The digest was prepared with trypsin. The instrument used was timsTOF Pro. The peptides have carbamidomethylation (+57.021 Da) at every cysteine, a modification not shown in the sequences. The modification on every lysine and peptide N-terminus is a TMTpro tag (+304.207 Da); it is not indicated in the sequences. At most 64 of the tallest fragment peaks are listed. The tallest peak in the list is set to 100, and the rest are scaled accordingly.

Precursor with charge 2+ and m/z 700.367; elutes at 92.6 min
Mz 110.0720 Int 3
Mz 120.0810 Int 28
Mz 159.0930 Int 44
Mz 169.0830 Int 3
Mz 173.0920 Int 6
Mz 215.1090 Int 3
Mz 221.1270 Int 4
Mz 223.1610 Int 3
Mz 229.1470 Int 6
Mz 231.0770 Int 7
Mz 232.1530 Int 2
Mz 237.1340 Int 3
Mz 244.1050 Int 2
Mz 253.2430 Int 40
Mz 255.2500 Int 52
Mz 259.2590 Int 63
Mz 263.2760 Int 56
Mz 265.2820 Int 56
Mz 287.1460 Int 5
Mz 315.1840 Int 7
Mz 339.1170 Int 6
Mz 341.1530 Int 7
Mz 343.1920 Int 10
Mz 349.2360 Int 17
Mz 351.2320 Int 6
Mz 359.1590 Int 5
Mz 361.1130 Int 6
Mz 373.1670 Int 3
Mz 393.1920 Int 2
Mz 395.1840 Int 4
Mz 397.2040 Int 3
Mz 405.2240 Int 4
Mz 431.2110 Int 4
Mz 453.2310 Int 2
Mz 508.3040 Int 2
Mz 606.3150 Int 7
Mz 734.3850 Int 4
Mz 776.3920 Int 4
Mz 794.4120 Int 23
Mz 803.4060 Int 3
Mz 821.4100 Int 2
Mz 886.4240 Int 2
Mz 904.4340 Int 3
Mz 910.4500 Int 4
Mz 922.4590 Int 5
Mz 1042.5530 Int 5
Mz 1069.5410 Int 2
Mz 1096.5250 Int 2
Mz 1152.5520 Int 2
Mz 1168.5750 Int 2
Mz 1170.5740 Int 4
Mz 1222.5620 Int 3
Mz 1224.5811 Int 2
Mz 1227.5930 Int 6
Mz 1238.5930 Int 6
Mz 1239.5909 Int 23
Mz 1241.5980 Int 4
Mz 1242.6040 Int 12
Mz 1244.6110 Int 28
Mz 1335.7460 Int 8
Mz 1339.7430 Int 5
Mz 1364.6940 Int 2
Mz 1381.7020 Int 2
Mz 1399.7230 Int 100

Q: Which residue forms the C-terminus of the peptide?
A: R (arginine).

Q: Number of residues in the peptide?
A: Residues: 9.

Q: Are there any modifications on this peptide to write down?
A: No modification to report.

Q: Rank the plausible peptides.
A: WDQSTFVGR
Confidence: very high, 99%

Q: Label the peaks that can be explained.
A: 794.4120 [y7]; 606.3150 [b2]; 734.3850 [b3]; 821.4100 [b4]; 922.4590 [b5]; 1069.5410 [b6]; 1168.5750 [b7]; 776.3920 [y7-H2O]; 803.4060 [b4-H2O]; 904.4340 [b5-H2O]; 1399.7230 [precursor]; 120.0810 [immonium F]; 159.0930 [immonium W]

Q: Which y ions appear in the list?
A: y7.

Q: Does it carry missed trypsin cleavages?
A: No.